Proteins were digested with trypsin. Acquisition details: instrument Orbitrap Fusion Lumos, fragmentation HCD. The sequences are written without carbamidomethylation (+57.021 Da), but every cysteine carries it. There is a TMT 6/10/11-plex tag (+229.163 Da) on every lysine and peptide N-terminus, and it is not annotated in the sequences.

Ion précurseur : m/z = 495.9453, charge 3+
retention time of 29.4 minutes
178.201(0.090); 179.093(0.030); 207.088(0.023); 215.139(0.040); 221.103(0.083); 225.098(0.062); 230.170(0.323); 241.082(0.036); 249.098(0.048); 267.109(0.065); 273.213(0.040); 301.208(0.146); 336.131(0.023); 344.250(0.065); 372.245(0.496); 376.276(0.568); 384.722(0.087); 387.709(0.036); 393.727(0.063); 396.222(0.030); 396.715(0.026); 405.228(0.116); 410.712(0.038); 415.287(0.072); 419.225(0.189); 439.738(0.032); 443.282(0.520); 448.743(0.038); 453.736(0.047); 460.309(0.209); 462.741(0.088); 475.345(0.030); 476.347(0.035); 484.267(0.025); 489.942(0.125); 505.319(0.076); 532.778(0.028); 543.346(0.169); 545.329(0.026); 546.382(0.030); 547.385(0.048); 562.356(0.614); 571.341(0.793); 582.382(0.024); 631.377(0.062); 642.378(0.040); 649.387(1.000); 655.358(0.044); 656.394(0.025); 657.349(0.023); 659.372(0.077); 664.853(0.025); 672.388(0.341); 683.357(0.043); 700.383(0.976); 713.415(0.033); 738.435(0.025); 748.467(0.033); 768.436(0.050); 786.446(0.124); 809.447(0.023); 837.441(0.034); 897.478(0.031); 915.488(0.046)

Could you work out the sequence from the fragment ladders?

The uncharged mass of the precursor at m/z 495.9453 (3+) is 1484.814 Da.

We read the y series from the C-terminus, starting from water plus a proton (19.018):
y1 376.276: +357.258 = K(+229.16)
y2 562.356: +186.080 = W
y3 649.387: +87.031 = S
y4 786.446: +137.059 = H
y5 915.488: +129.042 = E
Difference between MH+ and the last y ion: 570.33 = an unassigned stretch

The b series is read from the N-terminus and starts from a proton (1.007):
b1 301.208: +300.201 = A with the terminal +229.16
b2 372.245: +71.037 = A
b3 443.282: +71.037 = A
b4 571.341: +128.059 = Q
b5 700.383: +129.042 = E
b6 837.441: +137.058 = H
Interval from the last b ion to the full peptide (MH+ less H2O): 630.37 = an unassigned stretch

Calculated mass 1484.814 Da; matched peptide AAAQEHSWK.

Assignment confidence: 99%
Fragment annotation:
376.276  y1
562.356  y2
649.387  y3
786.446  y4
393.727  y4^2
915.488  y5
301.208  b1
372.245  b2
443.282  b3
571.341  b4
700.383  b5
837.441  b6
419.225  b6^2
462.741  b7^2
545.329  y2-NH3
631.377  y3-H2O
768.436  y4-H2O
384.722  y4-H2O^2
897.478  y5-H2O
683.357  b5-NH3
410.712  b6-NH3^2
453.736  b7-H2O^2
273.213  a1
344.250  a2
415.287  a3
543.346  a4
672.388  a5
809.447  a6
489.942  precursor-H2O^3
207.088  HS-H2O internal
225.098  HS internal
249.098  EH-H2O internal
267.109  EH internal
230.170  whole tag